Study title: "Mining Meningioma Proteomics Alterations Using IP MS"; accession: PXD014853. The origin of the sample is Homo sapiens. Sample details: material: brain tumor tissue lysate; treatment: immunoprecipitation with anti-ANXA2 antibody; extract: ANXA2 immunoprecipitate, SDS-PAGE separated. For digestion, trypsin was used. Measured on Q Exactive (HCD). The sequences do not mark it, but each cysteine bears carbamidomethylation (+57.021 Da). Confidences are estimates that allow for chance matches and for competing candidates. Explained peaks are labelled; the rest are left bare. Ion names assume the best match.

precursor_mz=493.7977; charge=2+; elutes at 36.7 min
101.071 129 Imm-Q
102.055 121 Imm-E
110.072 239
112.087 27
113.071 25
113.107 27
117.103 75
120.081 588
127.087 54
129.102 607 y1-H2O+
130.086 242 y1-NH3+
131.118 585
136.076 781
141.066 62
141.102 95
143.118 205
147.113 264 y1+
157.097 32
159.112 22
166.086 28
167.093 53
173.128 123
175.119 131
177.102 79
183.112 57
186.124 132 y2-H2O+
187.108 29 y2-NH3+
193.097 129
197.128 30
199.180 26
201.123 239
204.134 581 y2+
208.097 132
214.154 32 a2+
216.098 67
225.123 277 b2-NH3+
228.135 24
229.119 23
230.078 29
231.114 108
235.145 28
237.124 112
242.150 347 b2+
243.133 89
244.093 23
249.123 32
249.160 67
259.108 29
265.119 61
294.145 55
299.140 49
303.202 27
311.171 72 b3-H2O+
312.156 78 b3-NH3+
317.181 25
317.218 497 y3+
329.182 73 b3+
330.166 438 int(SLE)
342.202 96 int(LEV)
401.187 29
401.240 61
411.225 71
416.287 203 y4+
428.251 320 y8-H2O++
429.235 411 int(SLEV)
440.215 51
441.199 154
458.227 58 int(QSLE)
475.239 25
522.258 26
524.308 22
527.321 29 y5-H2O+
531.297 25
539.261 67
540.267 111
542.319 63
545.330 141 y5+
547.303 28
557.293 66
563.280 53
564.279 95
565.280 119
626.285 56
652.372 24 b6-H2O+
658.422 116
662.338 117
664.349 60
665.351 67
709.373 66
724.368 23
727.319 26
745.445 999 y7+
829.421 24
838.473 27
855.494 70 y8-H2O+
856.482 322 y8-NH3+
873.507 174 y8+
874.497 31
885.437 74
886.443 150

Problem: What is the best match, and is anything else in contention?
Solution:
* IQSLEVIGK	99%

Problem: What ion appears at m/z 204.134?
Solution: At m/z 204.134 the ion is y2+, which denotes the last 2 residues (GK), charge 1+.

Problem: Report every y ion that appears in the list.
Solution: y1, y2, y3, y4, y5, y7 and y8.